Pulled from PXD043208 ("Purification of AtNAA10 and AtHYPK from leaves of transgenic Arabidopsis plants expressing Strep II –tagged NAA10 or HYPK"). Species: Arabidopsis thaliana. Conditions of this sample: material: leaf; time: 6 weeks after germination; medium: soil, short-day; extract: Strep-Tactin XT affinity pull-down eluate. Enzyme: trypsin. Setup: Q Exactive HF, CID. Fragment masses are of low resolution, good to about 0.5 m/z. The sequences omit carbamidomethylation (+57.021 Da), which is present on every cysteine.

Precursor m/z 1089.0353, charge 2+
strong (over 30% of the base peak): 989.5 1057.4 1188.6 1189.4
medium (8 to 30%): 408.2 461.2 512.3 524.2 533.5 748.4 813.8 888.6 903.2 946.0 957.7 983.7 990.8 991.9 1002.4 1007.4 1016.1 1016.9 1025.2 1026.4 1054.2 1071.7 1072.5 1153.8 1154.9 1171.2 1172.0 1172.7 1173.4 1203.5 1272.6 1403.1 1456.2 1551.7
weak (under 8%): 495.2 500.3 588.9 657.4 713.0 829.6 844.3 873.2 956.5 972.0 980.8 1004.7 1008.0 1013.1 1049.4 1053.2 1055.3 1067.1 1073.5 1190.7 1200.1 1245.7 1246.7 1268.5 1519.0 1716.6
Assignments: y(4) = 461.2, y(7) = 748.4, y(10) = 989.5, y(12) = 1203.5, b(13) = 1188.6, b(14) = 1245.7, b(19) = 1716.6, b(22)²⁺ = 1016.1, y(13)-H2O²⁺ = 657.4, b(11)-H2O = 956.5, b(13) 13C = 1189.4
Leading candidate: VSTGASSNAAKVDGPSSAEGKEK [strong, 90%]
Elemental formula: C88H149N27O37; Calculated mass: 2176.0608 Da; Precursor error: -2.2 ppm; Explained intensity: 30%; Cleavages seen: 6 of 22; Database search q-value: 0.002; Neutral mass: 2176.056 Da